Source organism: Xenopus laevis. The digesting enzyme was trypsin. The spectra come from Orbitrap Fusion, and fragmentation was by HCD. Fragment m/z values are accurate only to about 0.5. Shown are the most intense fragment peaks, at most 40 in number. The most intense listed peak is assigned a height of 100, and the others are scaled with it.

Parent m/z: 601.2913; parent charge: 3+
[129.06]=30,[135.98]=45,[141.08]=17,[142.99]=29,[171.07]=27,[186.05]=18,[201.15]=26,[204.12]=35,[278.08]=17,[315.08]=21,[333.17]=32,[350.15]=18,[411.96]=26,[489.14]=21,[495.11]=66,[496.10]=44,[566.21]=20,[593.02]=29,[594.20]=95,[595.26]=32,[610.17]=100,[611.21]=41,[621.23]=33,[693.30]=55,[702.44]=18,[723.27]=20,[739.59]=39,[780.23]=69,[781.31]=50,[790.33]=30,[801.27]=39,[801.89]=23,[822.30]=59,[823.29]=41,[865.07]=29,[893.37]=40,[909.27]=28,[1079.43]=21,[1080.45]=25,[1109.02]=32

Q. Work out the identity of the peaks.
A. 204.12 y2; 333.17 y3; 496.10 y4; 610.17 y5; 723.27 y6; 780.23 y7; 909.27 y8; 495.11 b4; 594.20 b5; 693.30 b6; 822.30 b7; 411.96 b7^2+; 893.37 b8; 1079.43 b10; 129.06 y1-18; 186.05 y2-18; 315.08 y3-18; 566.21 a5; 135.98 immonium Y; 595.26 b5 isotope; 611.21 y5 isotope

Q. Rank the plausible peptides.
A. DELHVVEAEGINYEGK
How sure: 0.99
Alternatives: none close

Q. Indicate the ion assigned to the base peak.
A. The signal at m/z 610.17 corresponds to y5, namely the last 5 residues (NYEGK), charge 1+.

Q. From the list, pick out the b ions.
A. b4, b5, b6, b7, b8 and b10.

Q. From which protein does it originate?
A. Nucleophosmin (npm1, P07222), residues 57 to 72 (other genes whose proteins hold it: 5).